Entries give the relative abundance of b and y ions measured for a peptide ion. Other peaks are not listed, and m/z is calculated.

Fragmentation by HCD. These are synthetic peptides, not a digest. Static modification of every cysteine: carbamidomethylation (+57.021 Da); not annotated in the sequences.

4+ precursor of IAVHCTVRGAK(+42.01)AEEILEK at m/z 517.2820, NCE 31
147.113, 32 y1 | 185.128, 22 b2 | 276.155, 30 y2
284.197, 4 b3 | 389.239, 39 y3 | 412.561, 11 b11(3+)
421.256, 4 b4 | 497.766, 3 b9(2+) | 502.324, 28 y4
533.285, 15 b10(2+) | 594.977, 100 y15(3+) | 618.338, 99 b11(2+)
628.000, 28 y16(3+) | 631.366, 45 y5 | 651.679, 94 y17(3+)
653.856, 54 b12(2+) | 692.893, 4 y12(2+) | 718.377, 36 b13(2+)
743.417, 25 y13(2+) | 760.409, 21 y6 | 782.899, 45 b14(2+)
823.433, 69 y14(2+) | 831.446, 13 y7 | 839.441, 5 b15(2+)
891.962, 15 y15(2+)

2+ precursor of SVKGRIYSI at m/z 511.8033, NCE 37
132.102, 11 y1 | 187.108, 11 b2 | 219.134, 14 y2
264.666, 4 b5(2+) | 382.197, 1 y3 | 402.740, 3 b7(2+)
418.753, 20 y7(2+) | 446.256, 1 b8(2+) | 468.287, 2 y8(2+)
528.325, 7 b5 | 641.409, 3 b6 | 651.382, 3 y5
708.404, 72 y6 | 804.473, 5 b7 | 836.499, 100 y7
891.505, 3 b8 | 935.567, 2 y8

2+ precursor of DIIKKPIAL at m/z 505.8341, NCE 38
132.102, 54 y1 | 203.139, 53 y2 | 229.118, 89 b2
316.223, 5 y3 | 335.237, 7 y6(2+) | 342.202, 12 b3
391.779, 14 y7(2+) | 413.276, 100 y4 | 448.321, 4 y8(2+)
470.297, 2 b4 | 541.371, 48 y5 | 598.392, 15 b5
669.466, 57 y6 | 695.445, 6 b6 | 782.550, 31 y7
808.529, 6 b7 | 879.566, 1 b8

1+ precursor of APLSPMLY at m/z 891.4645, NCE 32
169.097, 26 b2 | 182.081, 6 y1 | 282.181, 29 b3
295.165, 45 y2 | 369.213, 52 b4 | 426.206, 13 y3
466.266, 10 b5 | 523.258, 100 y4 | 597.307, 31 b6
610.291, 27 y5 | 710.391, 22 b7 | 820.427, 12 y7

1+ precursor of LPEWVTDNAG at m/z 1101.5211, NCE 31
211.144, 22 b2 | 340.187, 82 b3 | 526.266, 100 b4
625.334, 80 b5 | 726.382, 15 b6 | 841.409, 38 b7
955.452, 20 b8 | 1026.489, 19 b9

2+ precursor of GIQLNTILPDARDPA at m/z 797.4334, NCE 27
171.113, 8 b2 | 187.108, 7 y2 | 299.171, 46 b3
302.135, 2 y3 | 412.255, 11 b4 | 458.236, 6 y4
526.298, 4 b5 | 529.273, 27 y5 | 627.346, 11 b6
644.300, 3 y6 | 704.383, 1 b13(2+) | 712.381, 3 y13(2+)
740.430, 10 b7 | 741.353, 100 y7 | 752.910, 2 b14(2+)
853.514, 6 b8 | 854.437, 61 y8 | 967.521, 27 y9
1068.568, 21 y10 | 1182.611, 30 y11 | 1292.732, 2 b12
1295.695, 13 y12 | 1407.759, 4 b13

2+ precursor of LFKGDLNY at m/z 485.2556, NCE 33
182.081, 100 y1 | 261.160, 10 b2 | 281.155, 3 b5(2+)
296.124, 9 y2 | 389.255, 3 b3 | 394.719, 3 b7(2+)
446.276, 6 b4 | 561.303, 35 b5 | 674.387, 24 b6
709.352, 25 y6 | 788.430, 18 b7 | 856.420, 21 y7

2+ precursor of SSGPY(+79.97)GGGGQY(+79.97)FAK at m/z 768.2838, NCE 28
147.113, 9 y1 | 218.150, 5 y2 | 365.218, 7 y3
572.175, 2 b5 | 608.248, 5 y4 | 652.741, 96 y11(2+)
681.252, 100 y12(2+) | 724.768, 11 y13(2+) | 793.328, 6 y6
850.349, 9 y7 | 907.371, 12 y8 | 964.392, 28 y9
1207.422, 7 y10 | 1304.475, 2 y11

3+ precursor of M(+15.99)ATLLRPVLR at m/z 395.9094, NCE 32
175.119, 31 y1 | 219.080, 5 b2 | 242.666, 6 y4(2+)
288.203, 5 y2 | 320.716, 12 y5(2+) | 377.258, 44 y6(2+)
387.271, 4 y3 | 433.800, 41 y7(2+) | 484.324, 100 y4
519.843, 37 y9(2+)

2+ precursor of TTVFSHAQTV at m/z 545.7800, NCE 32
110.071, 20 immonium H | 118.086, 23 y1 | 203.103, 100 b2
219.134, 48 y2 | 302.171, 9 b3 | 347.193, 4 y3
555.289, 24 y5 | 642.321, 43 y6 | 673.330, 12 b6
744.367, 23 b7 | 789.389, 87 y7 | 872.426, 29 b8
888.457, 77 y8 | 973.474, 7 b9 | 989.505, 7 y9